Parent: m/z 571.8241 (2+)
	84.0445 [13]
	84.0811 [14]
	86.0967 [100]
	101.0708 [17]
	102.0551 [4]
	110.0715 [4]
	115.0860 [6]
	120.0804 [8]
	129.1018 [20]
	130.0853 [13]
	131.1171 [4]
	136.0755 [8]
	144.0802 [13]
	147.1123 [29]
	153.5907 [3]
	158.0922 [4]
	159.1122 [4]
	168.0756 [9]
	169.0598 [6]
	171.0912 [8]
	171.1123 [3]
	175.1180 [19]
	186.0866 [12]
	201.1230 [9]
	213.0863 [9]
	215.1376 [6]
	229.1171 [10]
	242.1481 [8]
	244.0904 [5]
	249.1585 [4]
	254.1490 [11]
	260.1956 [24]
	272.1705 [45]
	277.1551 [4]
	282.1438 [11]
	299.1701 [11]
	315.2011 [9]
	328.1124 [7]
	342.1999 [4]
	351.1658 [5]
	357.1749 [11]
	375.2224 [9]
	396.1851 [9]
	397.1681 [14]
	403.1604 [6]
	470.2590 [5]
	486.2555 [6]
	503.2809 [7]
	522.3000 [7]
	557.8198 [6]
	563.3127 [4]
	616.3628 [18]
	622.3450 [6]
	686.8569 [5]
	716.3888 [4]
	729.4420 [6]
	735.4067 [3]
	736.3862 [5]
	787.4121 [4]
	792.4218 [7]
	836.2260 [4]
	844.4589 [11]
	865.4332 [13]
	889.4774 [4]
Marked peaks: imm Q-NH3 = 84.0445, imm K-NH3 = 84.0811, imm L/I = 86.0967, a1 = 101.0708, y1-H2O = 129.1018, y1-NH3 = 130.0853, y1 = 147.1123, a2 = 158.0922, b2-H2O = 168.0756, b2-NH3 = 169.0598, int. GI = 171.1123, b2 = 186.0866, int. ID-CO = 201.1230, int. ID = 229.1171, int. LQ = 242.1481, int. QD = 244.0904, y2 = 260.1956, b3-NH3 = 282.1438, b3 = 299.1701, int. IDL = 342.1999, int. LQD = 357.1749, y3 = 375.2224, b4-H2O = 396.1851, b4-NH3 = 397.1681, int. DLLQ = 470.2590, y4-NH3 = 486.2555, y4 = 503.2809, precursor-NH3^2+ = 563.3127, y5 = 616.3628, y6 = 729.4420, b8-H2O = 865.4332
Top candidate: QGIDLLQDIK [0.99]
Elemental formula: C50H87N13O17
Precursor error: -0.6 ppm
Matched intensity: 62%
Backbone bonds with an ion: 8 of 9
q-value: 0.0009
Protein match: Putative Response regulator with HD domain (NITMOv2_1447, A0A0K2GAG8)
Location: 67-76
Species: Nitrospira moscoviensis
Neutral mass: 1141.634 Da

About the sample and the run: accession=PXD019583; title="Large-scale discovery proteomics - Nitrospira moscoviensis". Sample from Nitrospira moscoviensis. Sample details: run type: fraction series; strain: M-1; genome: NZ_CP011801.1; material: cells; medium: NOB mineral salts medium with nitrite; setting: membrane bioreactor, steady state; extract: soluble protein fraction, high pH reversed-phase fractionated; fraction: high pH fraction 3. Enzyme used for proteolysis: trypsin. The mass spectrometer used for acquisition was Q Exactive.